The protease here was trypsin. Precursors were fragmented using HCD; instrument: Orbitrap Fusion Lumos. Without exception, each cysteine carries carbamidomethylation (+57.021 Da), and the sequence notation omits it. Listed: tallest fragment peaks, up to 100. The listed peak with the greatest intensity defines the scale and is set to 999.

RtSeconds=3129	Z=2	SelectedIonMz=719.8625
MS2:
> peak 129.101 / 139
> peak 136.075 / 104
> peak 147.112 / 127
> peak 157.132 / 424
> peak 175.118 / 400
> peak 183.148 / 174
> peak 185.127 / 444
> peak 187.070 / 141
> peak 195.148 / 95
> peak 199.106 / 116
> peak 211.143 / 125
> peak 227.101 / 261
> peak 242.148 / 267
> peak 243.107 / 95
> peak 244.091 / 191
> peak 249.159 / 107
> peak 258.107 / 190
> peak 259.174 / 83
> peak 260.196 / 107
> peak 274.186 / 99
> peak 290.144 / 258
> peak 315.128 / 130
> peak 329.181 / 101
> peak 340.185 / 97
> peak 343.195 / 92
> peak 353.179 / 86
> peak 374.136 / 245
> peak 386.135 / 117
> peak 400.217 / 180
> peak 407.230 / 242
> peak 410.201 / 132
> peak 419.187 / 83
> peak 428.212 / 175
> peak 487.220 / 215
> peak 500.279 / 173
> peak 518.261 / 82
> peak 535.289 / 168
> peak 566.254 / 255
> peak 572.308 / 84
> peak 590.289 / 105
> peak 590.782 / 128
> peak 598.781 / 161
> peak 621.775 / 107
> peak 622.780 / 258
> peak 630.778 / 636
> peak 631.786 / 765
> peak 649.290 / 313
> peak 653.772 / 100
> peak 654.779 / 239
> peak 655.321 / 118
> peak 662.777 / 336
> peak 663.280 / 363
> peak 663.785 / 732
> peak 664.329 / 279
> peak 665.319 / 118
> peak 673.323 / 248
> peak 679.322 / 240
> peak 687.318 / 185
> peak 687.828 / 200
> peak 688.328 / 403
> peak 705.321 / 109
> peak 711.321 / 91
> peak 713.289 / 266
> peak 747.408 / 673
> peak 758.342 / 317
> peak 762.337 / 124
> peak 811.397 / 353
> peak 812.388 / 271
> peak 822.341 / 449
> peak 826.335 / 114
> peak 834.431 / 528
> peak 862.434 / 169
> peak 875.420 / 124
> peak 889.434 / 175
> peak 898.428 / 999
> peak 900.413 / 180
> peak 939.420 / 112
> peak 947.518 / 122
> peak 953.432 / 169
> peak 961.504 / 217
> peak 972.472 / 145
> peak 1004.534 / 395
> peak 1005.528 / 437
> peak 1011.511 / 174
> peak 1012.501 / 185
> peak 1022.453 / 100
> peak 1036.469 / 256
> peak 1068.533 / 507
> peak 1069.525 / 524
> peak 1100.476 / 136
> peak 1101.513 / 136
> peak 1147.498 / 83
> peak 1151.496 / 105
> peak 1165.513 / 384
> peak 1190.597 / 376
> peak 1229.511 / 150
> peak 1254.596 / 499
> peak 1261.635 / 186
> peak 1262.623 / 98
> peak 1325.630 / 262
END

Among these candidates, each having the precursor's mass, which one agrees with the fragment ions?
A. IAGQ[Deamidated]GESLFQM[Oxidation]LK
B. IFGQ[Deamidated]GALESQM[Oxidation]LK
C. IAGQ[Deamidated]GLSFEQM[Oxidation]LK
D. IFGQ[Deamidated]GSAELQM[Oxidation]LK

C, IAGQ[Deamidated]GLSFEQM[Oxidation]LK.

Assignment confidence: 0.98
Peak annotations: y7 at 898.428, y7-CH4SO at 834.431, y9 at 1068.533, y11 at 1254.596, b2 at 185.127, a2 at 157.132, y9-CH4SO at 1004.534, y11-CH4SO at 1190.597, y6 at 811.397, y5 at 664.329, b3 at 242.148, y12 at 1325.630, y3 at 407.230, internal GQ[Deamidated]G at 244.091, internal AGQ[Deamidated] at 258.107, y12-CH4SO at 1261.635, a5 at 400.217, b5 at 428.212, y8 at 1011.511, y4 at 535.289, y1-H2O at 129.101, b5-H2O at 410.201, internal AGQ[Deamidated]G at 315.128, y10-NH3^2+ at 590.782, y1 at 147.112, y8-CH4SO at 947.518, y2 at 260.196, y10-H2O^2+ at 590.289, b4-H2O at 353.179, y4-NH3 at 518.261